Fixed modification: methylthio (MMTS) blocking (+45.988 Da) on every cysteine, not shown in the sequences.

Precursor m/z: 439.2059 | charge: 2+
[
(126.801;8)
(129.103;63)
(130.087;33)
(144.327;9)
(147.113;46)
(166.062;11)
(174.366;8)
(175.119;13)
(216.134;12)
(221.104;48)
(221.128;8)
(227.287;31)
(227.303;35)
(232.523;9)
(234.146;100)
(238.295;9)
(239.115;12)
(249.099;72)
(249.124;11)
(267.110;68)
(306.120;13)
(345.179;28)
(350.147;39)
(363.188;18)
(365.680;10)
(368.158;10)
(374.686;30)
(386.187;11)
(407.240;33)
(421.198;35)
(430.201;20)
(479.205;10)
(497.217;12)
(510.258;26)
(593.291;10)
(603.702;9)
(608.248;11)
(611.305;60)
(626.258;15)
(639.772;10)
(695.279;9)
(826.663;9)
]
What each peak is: 129.103 = y1-H2O; 130.087 = y1-NH3; 147.113 = y1; 216.134 = y2-H2O; 221.128 = int(TF-CO); 234.146 = y2; 239.115 = a2; 249.099 = b2-H2O; 249.124 = int(TF); 267.110 = b2; 345.179 = y3-H2O; 350.147 = b3-H2O; 363.188 = y3; 365.680 = y6-H2O^2; 368.158 = b3; 374.686 = y6^2; 386.187 = int(HTF); 430.201 = p-H2O^2; 497.217 = b4-H2O; 510.258 = y4; 593.291 = y5-H2O; 611.305 = y5; 626.258 = b5-H2O
Top hit: EHTFESK
Confidence: 99%
Modified residues: none
Monoisotopic mass: 876.3977 Da
Precursor mass error: -0.6 ppm
Share of listed intensity explained: 69%
Cleavages seen: 6 of 6
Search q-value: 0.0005
Observed mass: 876.397 Da
Stretches of unproven order: none

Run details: The sample is from Arabidopsis thaliana. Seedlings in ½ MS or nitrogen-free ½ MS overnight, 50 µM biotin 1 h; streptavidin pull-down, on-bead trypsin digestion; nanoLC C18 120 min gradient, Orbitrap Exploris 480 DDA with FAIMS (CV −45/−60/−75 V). The sample: strain: Col-0; material: seedlings, 7-day-old; extract: streptavidin pull-down of biotinylated proteins, on-bead trypsin digest. The proteins were cleaved with trypsin. Fragment spectra were generated by HCD and measured on Orbitrap Exploris 480.